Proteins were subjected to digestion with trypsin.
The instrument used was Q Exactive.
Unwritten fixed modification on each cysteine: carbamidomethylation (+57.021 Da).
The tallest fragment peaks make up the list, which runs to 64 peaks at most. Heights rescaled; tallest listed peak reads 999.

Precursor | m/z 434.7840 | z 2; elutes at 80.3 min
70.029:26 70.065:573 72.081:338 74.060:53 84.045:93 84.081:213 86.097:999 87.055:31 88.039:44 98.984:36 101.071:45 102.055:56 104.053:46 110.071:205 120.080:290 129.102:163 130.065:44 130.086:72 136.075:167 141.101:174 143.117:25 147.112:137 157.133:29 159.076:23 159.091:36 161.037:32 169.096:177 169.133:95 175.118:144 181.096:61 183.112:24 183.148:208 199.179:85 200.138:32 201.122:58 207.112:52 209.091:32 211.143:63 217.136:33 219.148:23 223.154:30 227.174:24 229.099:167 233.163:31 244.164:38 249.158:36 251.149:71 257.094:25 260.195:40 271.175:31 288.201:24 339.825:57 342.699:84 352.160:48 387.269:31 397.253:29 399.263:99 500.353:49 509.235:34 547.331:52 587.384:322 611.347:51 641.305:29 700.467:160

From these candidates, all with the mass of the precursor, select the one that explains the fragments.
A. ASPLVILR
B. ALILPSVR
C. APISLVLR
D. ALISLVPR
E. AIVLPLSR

Option C: APISLVLR. Matched b and y ions stand at 5 for A, 2 for B, 8 for C, 2 for D and 2 for E.

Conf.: 99%
Matched peaks:
- 70.065: immonium P
- 72.081: immonium V
- 86.097: immonium L/I
- 141.101: a2
- 169.096: b2
- 175.118: y1
- 183.112: int IS-H2O
- 183.148: int PI-CO
- 201.122: int IS
- 211.143: int PI
- 271.175: y2-NH3
- 288.201: y2
- 387.269: y3
- 399.263: y7++
- 500.353: y4
- 587.384: y5
- 700.467: y6